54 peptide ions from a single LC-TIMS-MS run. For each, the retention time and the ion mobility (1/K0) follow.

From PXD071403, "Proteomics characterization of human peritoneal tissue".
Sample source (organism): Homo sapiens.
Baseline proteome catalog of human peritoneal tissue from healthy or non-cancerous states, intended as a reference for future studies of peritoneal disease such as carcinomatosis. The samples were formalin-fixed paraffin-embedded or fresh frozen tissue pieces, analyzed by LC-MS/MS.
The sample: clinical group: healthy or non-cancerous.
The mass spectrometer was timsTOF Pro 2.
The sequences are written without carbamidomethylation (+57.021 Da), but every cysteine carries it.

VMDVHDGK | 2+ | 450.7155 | 4.7 min | 0.818
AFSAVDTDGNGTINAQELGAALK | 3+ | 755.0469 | 61.6 min | 1.006
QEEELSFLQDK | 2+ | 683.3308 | 49.3 min | 0.992
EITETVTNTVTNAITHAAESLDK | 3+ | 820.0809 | 83.6 min | 0.962
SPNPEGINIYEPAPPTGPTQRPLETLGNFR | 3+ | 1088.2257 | 62.5 min | 1.096
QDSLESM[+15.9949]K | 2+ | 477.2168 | 5.1 min | 0.831
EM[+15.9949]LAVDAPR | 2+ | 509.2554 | 18.4 min | 0.883
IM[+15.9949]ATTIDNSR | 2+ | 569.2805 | 11.2 min | 0.898
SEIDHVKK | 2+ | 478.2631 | 3.4 min | 0.811
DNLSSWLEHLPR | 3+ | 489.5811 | 70.3 min | 0.780
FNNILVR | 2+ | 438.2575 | 32.8 min | 0.792
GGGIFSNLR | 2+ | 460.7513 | 41.4 min | 0.811
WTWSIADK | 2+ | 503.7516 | 51.8 min | 0.860
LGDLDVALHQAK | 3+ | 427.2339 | 31.8 min | 0.777
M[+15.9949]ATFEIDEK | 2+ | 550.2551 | 26.7 min | 0.891
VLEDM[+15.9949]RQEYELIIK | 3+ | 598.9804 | 45.1 min | 0.842
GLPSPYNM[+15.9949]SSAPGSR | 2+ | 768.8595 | 24.5 min | 1.010
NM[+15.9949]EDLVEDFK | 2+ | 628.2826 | 51.5 min | 0.923
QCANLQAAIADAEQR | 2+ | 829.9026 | 48.0 min | 1.055
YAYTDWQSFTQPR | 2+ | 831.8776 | 58.7 min | 1.068
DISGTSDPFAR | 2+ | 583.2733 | 35.9 min | 0.893
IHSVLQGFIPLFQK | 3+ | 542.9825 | 72.2 min | 0.846
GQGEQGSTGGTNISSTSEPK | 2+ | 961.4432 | 9.8 min | 1.113
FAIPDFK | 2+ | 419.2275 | 54.2 min | 0.745
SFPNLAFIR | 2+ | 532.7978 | 64.4 min | 0.854
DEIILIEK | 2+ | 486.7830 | 75.3 min | 0.837
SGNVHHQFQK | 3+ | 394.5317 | 2.2 min | 0.707
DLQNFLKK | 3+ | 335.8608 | 34.6 min | 0.691
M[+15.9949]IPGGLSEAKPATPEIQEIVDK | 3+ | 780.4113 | 50.5 min | 0.950
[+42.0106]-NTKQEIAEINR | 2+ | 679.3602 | 28.7 min | 0.976
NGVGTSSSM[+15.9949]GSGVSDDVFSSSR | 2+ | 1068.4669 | 32.4 min | 1.158
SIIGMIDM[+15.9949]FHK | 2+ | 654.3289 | 62.8 min | 0.968
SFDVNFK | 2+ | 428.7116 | 36.6 min | 0.770
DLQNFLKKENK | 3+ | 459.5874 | 27.7 min | 0.743
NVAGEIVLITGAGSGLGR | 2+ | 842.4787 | 69.0 min | 1.053
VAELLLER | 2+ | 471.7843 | 39.5 min | 0.829
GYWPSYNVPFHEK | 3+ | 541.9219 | 50.1 min | 0.834
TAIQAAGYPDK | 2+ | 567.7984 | 16.1 min | 0.891
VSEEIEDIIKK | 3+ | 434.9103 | 36.6 min | 0.748
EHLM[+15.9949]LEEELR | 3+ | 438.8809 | 30.9 min | 0.756
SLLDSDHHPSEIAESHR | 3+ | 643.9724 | 17.6 min | 0.930
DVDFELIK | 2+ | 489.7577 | 56.7 min | 0.841
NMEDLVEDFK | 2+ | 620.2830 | 66.1 min | 0.926
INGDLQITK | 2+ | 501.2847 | 21.6 min | 0.822
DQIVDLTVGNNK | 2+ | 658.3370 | 44.1 min | 0.956
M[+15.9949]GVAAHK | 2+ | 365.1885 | 1.4 min | 0.717
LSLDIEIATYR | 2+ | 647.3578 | 59.9 min | 0.947
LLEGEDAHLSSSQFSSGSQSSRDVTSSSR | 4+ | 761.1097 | 29.3 min | 1.034
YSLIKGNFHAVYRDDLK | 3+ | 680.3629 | 35.4 min | 0.938
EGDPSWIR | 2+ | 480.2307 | 28.2 min | 0.798
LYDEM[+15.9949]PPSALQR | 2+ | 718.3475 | 27.8 min | 1.002
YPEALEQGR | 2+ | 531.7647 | 18.8 min | 0.863
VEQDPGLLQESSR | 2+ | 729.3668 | 25.4 min | 1.003
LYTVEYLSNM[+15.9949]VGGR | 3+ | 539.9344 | 54.0 min | 0.814